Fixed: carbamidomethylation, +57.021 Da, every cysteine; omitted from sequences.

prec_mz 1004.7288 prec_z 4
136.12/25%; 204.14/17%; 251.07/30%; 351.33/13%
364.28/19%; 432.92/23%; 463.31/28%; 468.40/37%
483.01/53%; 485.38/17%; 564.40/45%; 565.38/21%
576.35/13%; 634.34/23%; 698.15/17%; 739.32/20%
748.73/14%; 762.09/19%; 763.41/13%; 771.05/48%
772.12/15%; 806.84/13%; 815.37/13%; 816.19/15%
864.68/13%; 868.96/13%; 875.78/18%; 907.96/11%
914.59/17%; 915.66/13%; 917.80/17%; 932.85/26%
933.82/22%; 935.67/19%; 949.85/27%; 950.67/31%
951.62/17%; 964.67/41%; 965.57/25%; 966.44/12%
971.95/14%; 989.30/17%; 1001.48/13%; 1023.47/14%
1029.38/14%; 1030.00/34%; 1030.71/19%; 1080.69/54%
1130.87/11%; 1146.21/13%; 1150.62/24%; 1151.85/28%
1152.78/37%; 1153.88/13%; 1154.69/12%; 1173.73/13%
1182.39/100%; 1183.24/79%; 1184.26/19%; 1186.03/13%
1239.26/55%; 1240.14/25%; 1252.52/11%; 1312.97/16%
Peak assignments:
- 1030.00: y17++
- 1182.39: y20++ +GM(+15.99)T
- 251.07: b2 +HL
- 364.28: b3 +I
- 463.31: b4 +V
- 564.40: b5 +T
- 576.35: b11++
- 771.05: b14++ +QNM(+15.99)
- 1023.47: b28+++
- 1151.85: y30+++ or b11
- 136.12: immonium Y
- 565.38: b5 isotope
ID: HLIVTPSGCGEQNM(+15.99)IGM(+15.99)TPTVIAVHYLDETEQWEK [90%]
Calculated mass: 4014.8802 Da
Matched intensity: 27%
Backbone bonds with an ion: 9 of 34
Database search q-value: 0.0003
Source protein: Complement C3 (C3, P01024)
Protein positions: 1002-1036
Organism: Homo sapiens

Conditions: The material is from Homo sapiens. Sample conditions: material: neuron-derived exosomes from blood plasma; clinical group: Parkinson disease; extract: L1CAM immunocapture, S-trap tryptic digest. Peptides were generated by digestion with trypsin. Spectra from Orbitrap Fusion, fragmentation method HCD. Fragment masses are of low resolution, good to about 0.5 m/z.